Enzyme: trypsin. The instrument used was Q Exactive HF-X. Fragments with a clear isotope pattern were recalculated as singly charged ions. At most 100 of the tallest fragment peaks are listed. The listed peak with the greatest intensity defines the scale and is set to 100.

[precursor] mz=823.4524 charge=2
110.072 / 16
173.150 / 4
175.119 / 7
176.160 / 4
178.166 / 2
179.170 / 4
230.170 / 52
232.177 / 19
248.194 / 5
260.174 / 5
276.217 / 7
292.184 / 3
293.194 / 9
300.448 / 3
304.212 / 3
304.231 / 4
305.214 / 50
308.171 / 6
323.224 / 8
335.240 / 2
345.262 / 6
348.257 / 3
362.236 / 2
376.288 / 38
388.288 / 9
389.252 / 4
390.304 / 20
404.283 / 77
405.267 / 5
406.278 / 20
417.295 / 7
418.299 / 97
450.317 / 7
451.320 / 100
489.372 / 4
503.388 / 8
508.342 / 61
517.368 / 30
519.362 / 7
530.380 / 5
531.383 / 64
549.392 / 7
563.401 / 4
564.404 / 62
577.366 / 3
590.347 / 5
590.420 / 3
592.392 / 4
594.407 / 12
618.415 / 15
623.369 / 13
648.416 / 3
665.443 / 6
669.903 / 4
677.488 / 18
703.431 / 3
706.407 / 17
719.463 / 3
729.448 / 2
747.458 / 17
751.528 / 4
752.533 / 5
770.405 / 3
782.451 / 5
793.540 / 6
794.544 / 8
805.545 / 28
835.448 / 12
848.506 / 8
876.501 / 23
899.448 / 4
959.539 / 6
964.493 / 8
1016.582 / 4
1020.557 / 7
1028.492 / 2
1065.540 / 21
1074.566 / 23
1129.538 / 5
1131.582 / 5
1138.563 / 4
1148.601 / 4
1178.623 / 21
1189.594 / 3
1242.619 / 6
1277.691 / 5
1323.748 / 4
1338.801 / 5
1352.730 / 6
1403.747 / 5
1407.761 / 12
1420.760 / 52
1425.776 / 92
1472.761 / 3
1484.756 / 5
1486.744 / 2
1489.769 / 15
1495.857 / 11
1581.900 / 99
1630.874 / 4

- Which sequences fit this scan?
  (tmtpro)-VITEEM(ox)N(deam)GK(tmtpro) 99%

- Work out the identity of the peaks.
  whole tag 305.214; a1 376.288; b1 404.283; y1 451.320; a2 489.372; y2 508.342; b2 517.368; a3 590.420; b3 618.415; y3 623.369; y4-CH4SO 706.407; a4 719.463; b4-H2O 729.448; b4 747.458; y4 770.405; y5-CH4SO 835.448; a5 848.506; b5 876.501; y5 899.448; b6-CH4SO 959.539; y6-CH4SO 964.493; y6 1028.492; y7-CH4SO 1065.540; b7-CH4SO 1074.566; y7 1129.538; b8-CH4SO 1131.582; b7 1138.563; y8-CH4SO 1178.623; y8 1242.619

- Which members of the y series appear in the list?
  y1, y2, y3, y4, y5, y6, y7 and y8.